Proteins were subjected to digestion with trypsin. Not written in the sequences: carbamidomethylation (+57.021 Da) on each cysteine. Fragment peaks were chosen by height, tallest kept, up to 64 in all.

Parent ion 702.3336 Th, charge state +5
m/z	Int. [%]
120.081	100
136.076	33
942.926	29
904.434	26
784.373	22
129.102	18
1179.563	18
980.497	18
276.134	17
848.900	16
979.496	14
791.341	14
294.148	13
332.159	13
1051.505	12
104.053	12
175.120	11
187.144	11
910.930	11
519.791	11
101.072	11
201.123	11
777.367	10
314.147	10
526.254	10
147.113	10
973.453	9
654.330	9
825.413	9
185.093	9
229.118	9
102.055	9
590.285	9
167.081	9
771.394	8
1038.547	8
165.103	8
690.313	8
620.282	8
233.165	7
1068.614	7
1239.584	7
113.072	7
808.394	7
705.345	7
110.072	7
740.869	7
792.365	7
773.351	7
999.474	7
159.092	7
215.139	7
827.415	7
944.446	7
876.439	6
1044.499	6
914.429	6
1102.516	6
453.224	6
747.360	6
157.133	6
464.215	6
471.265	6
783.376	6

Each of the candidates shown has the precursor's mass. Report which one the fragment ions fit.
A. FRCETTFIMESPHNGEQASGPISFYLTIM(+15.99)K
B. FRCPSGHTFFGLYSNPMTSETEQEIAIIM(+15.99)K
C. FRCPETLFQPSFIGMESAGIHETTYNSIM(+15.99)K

Select C (FRCPETLFQPSFIGMESAGIHETTYNSIM(+15.99)K).

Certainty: very strong, 99%
Peak identities: y1 (147.113); y2 (294.148); y8 (973.453); y9 (1102.516); y10 (1239.584); y10++ (620.282); y12++ (705.345); y13++ (740.869); y14++ (784.373); y15++ (848.900); y16++ (914.429); y17++ (942.926); y18++ (999.474); b3 (464.215); b5 (690.313); b6 (791.341); b7 (904.434); b8 (1051.505); b8++ (526.254); b9 (1179.563); b9++ (590.285); y1-H2O (129.102); y17-CH4SO++ (910.930); b6-H2O (773.351); b12-NH3++ (747.360); a7 (876.439); PS-H2O internal (167.081); PS internal (185.093); TL-CO internal (187.144); SI internal (201.123); TL internal (215.139); FQ internal (276.134); PSF internal (332.159); Q immonium (101.072); E immonium (102.055); M immonium (104.053); H immonium (110.072); F immonium (120.081); Y immonium (136.076)